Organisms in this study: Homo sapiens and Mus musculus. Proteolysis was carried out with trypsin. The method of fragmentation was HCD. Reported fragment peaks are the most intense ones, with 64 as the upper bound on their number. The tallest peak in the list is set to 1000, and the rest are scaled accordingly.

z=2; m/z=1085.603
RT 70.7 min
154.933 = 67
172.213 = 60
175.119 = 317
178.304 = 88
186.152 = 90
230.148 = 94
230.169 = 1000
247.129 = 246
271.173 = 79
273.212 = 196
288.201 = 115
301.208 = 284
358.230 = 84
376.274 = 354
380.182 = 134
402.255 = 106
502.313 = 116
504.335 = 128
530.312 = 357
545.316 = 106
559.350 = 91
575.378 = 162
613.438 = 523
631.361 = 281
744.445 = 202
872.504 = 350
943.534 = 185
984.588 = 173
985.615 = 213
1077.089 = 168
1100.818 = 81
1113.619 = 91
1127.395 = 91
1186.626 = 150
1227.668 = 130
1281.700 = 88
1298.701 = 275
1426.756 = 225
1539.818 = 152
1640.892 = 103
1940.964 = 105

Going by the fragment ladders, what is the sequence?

At charge 2+, a precursor m/z of 1085.603 gives a neutral mass of 2169.191 Da.

y series read C-terminus first; origin at water plus a proton (19.018):
y1 175.119: +156.101 = R
y2 288.201: +113.082 = L/I
y? 613.438: +325.237 = a gap of unknown composition
y? 984.588: +371.150 = a gap of unknown composition
y? 1113.619: +129.031 = E
y? 1227.668: +114.049 = N
y? 1298.701: +71.033 = A
y? 1426.756: +128.055 = Q
y? 1640.892: +214.136 = a mass that would fit L/I + T
Going from the last y ion to the whole peptide (MH+): 529.31 = a gap of unknown composition

b ions: N-terminus first, starting mass one proton (1.007):
b1 301.208: +300.201 = A with the terminal +229.16
b2 402.255: +101.047 = T
b3 530.312: +128.057 = Q
b4 631.361: +101.049 = T
b5 744.445: +113.084 = L/I
b6 872.504: +128.059 = Q
b7 943.534: +71.030 = A
b9 1186.626: +243.092 = a mass that would fit D + Q, or E + N, or G + W

What the steps support is (tmt)-ATQTLQANE<gap 371.150><gap 325.237>LR; they leave the rest open. L is written for L/I.

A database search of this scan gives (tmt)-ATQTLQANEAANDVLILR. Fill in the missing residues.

371.150 Da is AAND, whose residues add up to 371.144.
325.237 Da is VLI, whose residues add up to 325.237.
The peptide's calculated mass is 2169.196 Da.

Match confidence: secure
Peak assignments:
230.169,tag ion
613.438,y5
530.312,b3
872.504,b6
175.119,y1
301.208,b1
631.361,b4
1298.701,y12
1426.756,y13
744.445,b5
273.212,a1
943.534,b7
984.588,y9
1077.089,parent-NH3++
1186.626,b9
1227.668,y11
502.313,a3
288.201,y2
402.255,b2
1640.892,y15
1113.619,y10
271.173,y2-NH3